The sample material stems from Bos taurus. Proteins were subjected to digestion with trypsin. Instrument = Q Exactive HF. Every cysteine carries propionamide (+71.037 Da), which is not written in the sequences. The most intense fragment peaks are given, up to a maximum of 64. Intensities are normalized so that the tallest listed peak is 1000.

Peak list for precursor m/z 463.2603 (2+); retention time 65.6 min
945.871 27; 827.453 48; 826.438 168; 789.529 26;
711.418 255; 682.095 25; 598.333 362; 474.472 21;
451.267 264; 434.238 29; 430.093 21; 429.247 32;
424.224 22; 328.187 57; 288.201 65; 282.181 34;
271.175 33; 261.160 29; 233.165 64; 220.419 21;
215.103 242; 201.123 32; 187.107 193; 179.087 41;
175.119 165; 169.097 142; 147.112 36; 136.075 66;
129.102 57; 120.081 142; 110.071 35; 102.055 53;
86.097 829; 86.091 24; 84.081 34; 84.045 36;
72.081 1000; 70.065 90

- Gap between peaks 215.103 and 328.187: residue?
  Gap: 113.084 | Match: leucine or isoleucine (L/I) | Residue mass: 113.084

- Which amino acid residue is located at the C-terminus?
  It is arginine (R).

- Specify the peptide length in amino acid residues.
  The peptide has 7 residues.

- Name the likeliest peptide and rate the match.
  * VDLFYLR	0.99

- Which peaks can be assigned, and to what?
  72.081 is immonium V; 86.097 is immonium L/I; 598.333 is y(4)+; 451.267 is y(3)+; 711.418 is y(5)+; 215.103 is b(2)+; 187.107 is a(2)+; 826.438 is y(6)+; 175.119 is y(1)+; 120.081 is immonium F; 136.075 is immonium Y; 288.201 is y(2)+; 233.165 is internal LF-CO; 328.187 is b(3)+; 271.175 is y(2)-NH3+; 261.160 is internal LF; 434.238 is y(3)-NH3+; 424.224 is internal LFY

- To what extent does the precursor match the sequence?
  The mass error is -0.9 ppm, as the calculated m/z is 463.2607.

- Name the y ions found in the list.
  y1, y2, y3, y4, y5 and y6.

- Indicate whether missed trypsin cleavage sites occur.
  Zero.